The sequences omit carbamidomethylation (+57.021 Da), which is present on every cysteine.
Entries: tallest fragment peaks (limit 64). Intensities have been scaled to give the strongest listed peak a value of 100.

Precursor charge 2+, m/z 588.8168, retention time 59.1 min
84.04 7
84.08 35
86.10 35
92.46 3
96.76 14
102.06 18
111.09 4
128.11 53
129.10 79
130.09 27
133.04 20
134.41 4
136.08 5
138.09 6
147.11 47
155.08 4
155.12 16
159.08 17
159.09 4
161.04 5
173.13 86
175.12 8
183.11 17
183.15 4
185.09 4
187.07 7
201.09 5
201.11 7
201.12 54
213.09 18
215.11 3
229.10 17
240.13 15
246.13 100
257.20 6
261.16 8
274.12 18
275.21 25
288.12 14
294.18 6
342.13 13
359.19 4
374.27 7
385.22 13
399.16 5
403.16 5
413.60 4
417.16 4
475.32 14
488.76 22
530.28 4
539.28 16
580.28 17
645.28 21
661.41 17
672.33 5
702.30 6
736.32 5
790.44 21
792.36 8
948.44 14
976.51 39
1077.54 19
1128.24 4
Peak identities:
- 173.13: a2
- 129.10: y1-H2O
- 201.12: b2
- 147.11: y1
- 976.51: y8
- 84.08: immonium K-NH3
- 130.09: y1-NH3
- 275.21: y2
- 488.76: y8++
- 790.44: y6
- 1077.54: y9
- 102.06: immonium E
- 183.11: b2-H2O
- 661.41: y5
- 539.28: y9++
- 240.13: b3-H2O
- 475.32: y4
- 288.12: internal-TGE
- 84.04: immonium E-H2O
- 374.27: y3
- 257.20: y2-H2O
- 702.30: b6
- 530.28: y9-H2O++
- 417.16: internal-TGEE
- 159.09: immonium W
Peptide: VTGEEWTVKK
Confidence: confident
Modified residues: none | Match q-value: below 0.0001 | Protein match: Major vault protein (TRIADDRAFT_64160, B3S4E2) | Location: 200-209 | Residues the ladder does not order: G3-E4

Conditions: This sample is of Trichoplax sp. H2 origin. The sample: material: whole animals. The protease used was trypsin. Fragmentation was carried out by HCD, with Q Exactive as the instrument.